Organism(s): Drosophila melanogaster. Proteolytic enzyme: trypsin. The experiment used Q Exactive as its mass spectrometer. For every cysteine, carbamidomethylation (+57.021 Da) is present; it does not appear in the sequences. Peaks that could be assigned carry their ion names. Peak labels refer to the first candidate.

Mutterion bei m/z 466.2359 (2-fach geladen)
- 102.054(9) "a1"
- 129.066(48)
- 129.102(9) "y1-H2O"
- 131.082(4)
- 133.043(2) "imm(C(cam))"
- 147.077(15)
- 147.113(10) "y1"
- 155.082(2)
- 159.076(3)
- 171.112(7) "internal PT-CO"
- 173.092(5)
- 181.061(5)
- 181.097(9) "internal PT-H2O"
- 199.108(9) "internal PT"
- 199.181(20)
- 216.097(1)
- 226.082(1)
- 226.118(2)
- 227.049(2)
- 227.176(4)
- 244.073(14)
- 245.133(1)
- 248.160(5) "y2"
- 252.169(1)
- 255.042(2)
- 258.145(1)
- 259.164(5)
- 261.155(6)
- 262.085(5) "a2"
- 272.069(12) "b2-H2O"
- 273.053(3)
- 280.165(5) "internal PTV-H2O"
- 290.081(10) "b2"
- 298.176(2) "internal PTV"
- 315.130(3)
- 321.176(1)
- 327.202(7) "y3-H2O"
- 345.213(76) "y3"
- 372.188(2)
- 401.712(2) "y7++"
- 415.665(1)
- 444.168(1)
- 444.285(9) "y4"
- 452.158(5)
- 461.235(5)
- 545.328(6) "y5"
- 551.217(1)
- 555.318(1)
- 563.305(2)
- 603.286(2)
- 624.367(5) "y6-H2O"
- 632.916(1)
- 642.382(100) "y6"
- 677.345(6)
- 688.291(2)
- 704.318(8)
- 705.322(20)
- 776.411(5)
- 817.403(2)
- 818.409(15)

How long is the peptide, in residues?
8 amino acid residues.

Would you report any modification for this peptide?
No modifications to list.

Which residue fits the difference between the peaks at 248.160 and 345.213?
Here the gap is 97.053, a match for proline (P) with its residue mass of 97.053.

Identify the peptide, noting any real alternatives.
ECPTVPTK (confidence 90%)

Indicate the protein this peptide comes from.
FI21268p1 (anon-WO0140519.53, Q8IRH9), residues 356 to 363 (other genes whose proteins hold it: 1).

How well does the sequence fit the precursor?
By calculation the m/z is 466.2313, which means an error of +9.8 ppm.

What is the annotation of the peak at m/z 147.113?
m/z 147.113, ion y1, the last residue (K), charge 1+.